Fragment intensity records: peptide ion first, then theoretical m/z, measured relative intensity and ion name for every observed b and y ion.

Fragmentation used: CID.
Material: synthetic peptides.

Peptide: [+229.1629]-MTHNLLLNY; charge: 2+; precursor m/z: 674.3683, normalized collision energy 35
296.124	9	y2
357.184	12	b4++
409.208	7	y3
413.726	33	b5++
443.743	55	y7++
462.258	6	b2
470.268	70	b6++
494.267	1	y8++
522.292	4	y4
526.810	75	b7++
583.831	100	b8++
599.317	4	b3
635.376	2	y5
713.360	4	b4
826.444	16	b5
886.478	4	y7
939.528	26	b6
1052.612	22	b7

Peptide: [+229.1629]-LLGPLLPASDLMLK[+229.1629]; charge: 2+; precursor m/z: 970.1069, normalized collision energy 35
343.254	13	b1
376.276	10	y1
456.338	17	b2
489.360	7	y2
513.360	17	b3
552.320	2	y8++
610.413	2	b4
620.400	7	y3
713.931	1	y11++
723.497	35	b5
733.484	31	y4
836.581	66	b6
848.511	5	y5
933.633	1	b7
935.543	6	y6
1004.671	3	b8
1006.580	3	y7
1091.703	2	b9
1103.633	100	y8
1206.729	17	b10
1216.717	13	y9
1319.814	2	b11
1329.801	2	y10
1426.854	18	y11
1450.854	3	b12
1483.876	20	y12
1563.938	4	b13
1596.960	8	y13

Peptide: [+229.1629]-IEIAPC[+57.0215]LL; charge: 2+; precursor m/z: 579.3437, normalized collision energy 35
245.186	14	y2
343.254	5	b1
405.217	3	y3
502.269	89	y4
573.307	22	y5
585.381	8	b3
656.418	100	b4
753.471	5	b5
815.433	3	y7
913.501	54	b6
1026.586	5	b7

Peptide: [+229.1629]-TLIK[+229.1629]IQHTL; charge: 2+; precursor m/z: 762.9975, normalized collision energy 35
331.218	5	b1
370.208	6	y3
444.302	11	b2
457.826	5	b4++
484.808	2	y6++
498.267	2	y4
514.368	6	b5++
557.386	14	b3
578.397	34	b6++
597.892	3	y8++
611.351	5	y5
646.926	100	b7++
697.450	82	b8++
914.644	17	b4
968.609	16	y6
1027.728	16	b5
1081.693	9	y7
1155.786	25	b6
1194.777	6	y8

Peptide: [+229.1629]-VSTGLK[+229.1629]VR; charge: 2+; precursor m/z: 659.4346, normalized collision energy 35
329.239	32	b1
416.271	16	b2
451.803	6	y6++
495.319	10	y7++
517.318	10	b3
522.845	29	b6++
572.379	55	b7++
574.340	16	b4
631.445	19	y3
687.424	10	b5
744.529	6	y4
801.551	19	y5
902.598	23	y6
989.630	100	y7
1044.682	16	b6
1143.750	42	b7

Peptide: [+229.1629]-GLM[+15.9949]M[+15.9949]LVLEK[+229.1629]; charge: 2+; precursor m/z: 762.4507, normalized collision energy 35
287.192	5	b1
359.239	4	y4++
376.276	100	y1
400.276	15	b2
415.781	3	y5++
489.299	4	y6++
505.318	43	y2
547.311	9	b3
562.816	4	y7++
618.402	67	y3
619.359	19	y8++
694.347	9	b4
717.471	28	y4
807.431	12	b5
830.555	18	y5
906.499	24	b6
977.590	10	y6
1019.583	20	b7
1124.626	8	y7
1148.626	53	b8
1237.710	7	y8

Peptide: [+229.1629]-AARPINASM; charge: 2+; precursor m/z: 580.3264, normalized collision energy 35
237.090	13	y2
301.207	11	b1
308.127	2	y3
313.203	5	b4++
369.745	7	b5++
372.244	10	b2
394.708	1	y7++
422.170	3	y4
426.766	31	b6++
430.226	3	y8++
462.285	36	b7++
505.801	100	b8++
528.346	23	b3
535.254	6	y5
625.398	1	b4
632.307	15	y6
738.482	7	b5
788.408	7	y7
852.525	7	b6
859.445	19	y8
923.562	8	b7
1010.594	6	b8

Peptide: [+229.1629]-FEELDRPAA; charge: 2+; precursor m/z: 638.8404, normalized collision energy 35
258.145	9	y3
377.239	11	b1
414.246	60	y4
506.281	33	b2
510.272	100	b6++
529.273	7	y5
558.798	6	b7++
594.317	22	b8++
748.408	17	b4
771.400	21	y7
863.435	98	b5
900.442	16	y8
1019.536	4	b6

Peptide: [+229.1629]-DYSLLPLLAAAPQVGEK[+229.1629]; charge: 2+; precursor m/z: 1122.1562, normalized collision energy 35
345.197	3	b1
376.276	3	y1
505.318	1	y2
508.260	5	b2
562.340	9	y3
595.292	18	b3
661.408	6	y4
708.377	46	b4
789.467	2	y5
821.461	98	b5
886.520	71	y6
918.513	4	b6
957.557	26	y7
1028.594	25	y8
1031.597	16	b7
1099.631	27	y9
1144.682	15	b8
1212.715	11	y10
1215.719	21	b9
1286.756	20	b10
1325.799	3	y11
1357.793	29	b11
1422.852	100	y12
1535.936	12	y13
1582.904	1	b13
1649.020	2	y14
1681.973	3	b14
1736.052	2	y15
1868.037	2	b16
1899.115	2	y16

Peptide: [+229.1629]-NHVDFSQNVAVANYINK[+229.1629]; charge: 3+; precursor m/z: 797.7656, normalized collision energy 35
376.276	25	y1
490.319	39	y2
561.329	4	y8++
580.340	4	b3
586.288	21	b8++
603.403	32	y3
610.864	4	y9++
635.823	68	b9++
671.341	100	b10++
720.875	86	b11++
731.914	4	y11++
756.394	71	b12++
766.466	96	y4
775.430	25	y12++
813.415	25	b13++
842.436	7	b5
880.509	39	y5
894.947	79	b14++
951.546	100	y6
1008.510	14	b16++
1024.542	18	y16++
1050.615	14	y7
1057.526	7	b7
1121.652	14	y8

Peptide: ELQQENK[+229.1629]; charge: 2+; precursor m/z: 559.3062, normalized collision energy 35
243.134	6	b2
371.193	11	b3
374.214	18	y4++
376.276	63	y1
438.243	67	y5++
490.319	100	y2
494.785	4	y6++
499.251	10	b4
619.361	38	y3
628.294	30	b5
742.337	19	b6
747.420	46	y4
875.478	4	y5

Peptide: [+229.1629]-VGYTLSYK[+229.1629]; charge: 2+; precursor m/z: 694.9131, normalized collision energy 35
329.239	32	b1
376.276	39	y1
386.260	21	b2
530.797	2	y7++
539.339	34	y2
549.323	39	b3
626.371	55	y3
650.371	38	b4
739.455	40	y4
763.455	29	b5
840.503	56	y5
850.487	26	b6
1003.566	18	y6
1013.551	14	b7
1060.588	100	y7

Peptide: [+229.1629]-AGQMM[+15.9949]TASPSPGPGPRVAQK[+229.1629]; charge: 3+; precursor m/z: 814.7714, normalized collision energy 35
301.207	11	b1
358.229	8	b2
376.276	9	y1
415.774	1	y5++
464.301	8	y6++
486.287	24	b3
492.811	3	y7++
504.334	4	y2
541.338	14	y8++
569.848	8	y9++
575.371	12	y3
617.328	22	b4
618.375	66	y10++
661.891	5	y11++
674.440	11	y4
710.417	100	y12++
753.933	64	y13++
764.363	66	b5
789.452	55	y14++
830.541	1	y5
839.976	36	y15++
865.411	9	b6
884.937	7	b16++
913.493	9	y16++
934.471	4	b17++
936.448	11	b7
969.990	4	b18++
979.013	22	y17++
1023.480	27	b8
1034.019	12	b19++
1043.043	19	y18++
1071.553	36	y19++
1081.668	1	y8
1138.689	1	y9
1207.565	15	b10
1235.742	7	y10
1322.774	3	y11
1361.639	3	b12
1419.827	8	y12
1506.859	1	y13